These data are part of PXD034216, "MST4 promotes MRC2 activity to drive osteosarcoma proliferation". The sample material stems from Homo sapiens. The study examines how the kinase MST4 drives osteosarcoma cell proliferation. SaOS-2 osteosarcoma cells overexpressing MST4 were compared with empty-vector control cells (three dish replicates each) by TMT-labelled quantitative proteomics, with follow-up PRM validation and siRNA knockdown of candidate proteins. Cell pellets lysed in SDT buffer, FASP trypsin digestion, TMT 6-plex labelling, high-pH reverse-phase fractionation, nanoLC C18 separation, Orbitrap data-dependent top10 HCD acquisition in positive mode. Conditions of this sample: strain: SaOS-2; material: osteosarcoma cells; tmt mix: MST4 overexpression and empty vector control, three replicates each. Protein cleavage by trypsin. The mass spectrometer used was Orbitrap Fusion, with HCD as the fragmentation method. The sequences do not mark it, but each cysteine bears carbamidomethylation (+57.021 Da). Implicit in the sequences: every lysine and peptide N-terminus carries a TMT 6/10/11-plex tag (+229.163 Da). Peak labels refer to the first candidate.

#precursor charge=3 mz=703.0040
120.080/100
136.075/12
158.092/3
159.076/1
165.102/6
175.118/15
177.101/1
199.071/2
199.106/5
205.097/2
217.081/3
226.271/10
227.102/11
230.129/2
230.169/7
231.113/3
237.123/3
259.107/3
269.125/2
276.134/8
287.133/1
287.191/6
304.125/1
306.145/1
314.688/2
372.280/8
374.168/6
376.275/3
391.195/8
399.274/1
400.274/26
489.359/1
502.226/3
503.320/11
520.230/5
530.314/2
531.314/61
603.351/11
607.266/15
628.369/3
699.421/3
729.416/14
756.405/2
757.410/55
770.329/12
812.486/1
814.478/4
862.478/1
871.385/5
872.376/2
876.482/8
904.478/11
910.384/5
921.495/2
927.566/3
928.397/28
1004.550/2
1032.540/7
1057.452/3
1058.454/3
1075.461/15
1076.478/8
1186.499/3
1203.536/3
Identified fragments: [(120.080, "immonium F"), (136.075, "immonium Y"), (158.092, "y1-NH3"), (159.076, "internal GT"), (175.118, "y1"), (177.101, "internal FG-CO"), (199.071, "internal SE-H2O"), (199.106, "internal PE-CO"), (205.097, "internal FG"), (217.081, "internal SE"), (227.102, "internal PE"), (230.169, "cleaved tag"), (276.134, "internal FQ"), (287.133, "y2-NH3"), (287.191, "b1"), (306.145, "internal FGT"), (372.280, "a2"), (374.168, "y3-NH3"), (391.195, "y3"), (400.274, "b2"), (502.226, "y4-H2O"), (503.320, "a3"), (520.230, "y4"), (531.314, "b3"), (607.266, "y5"), (628.369, "b4"), (729.416, "a5"), (757.410, "b5"), (770.329, "y6"), (871.385, "y7"), (876.482, "a6"), (904.478, "b6"), (910.384, "y8-H2O"), (928.397, "y8"), (1032.540, "b7"), (1057.452, "y9-H2O"), (1058.454, "y9-H2O isotope"), (1075.461, "y9"), (1186.499, "y10-NH3"), (1203.536, "y10")]
Best match: GLMPEFQFGTYSESER
Confidence: very high, 99%
Runners-up: none found
Precursor error: -1.4 ppm
Share of listed intensity explained: 87%
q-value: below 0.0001
Protein match: Lipid scramblase CLPTM1L (CLPTM1L, Q96KA5)
Position in protein: 376-391
Species: Homo sapiens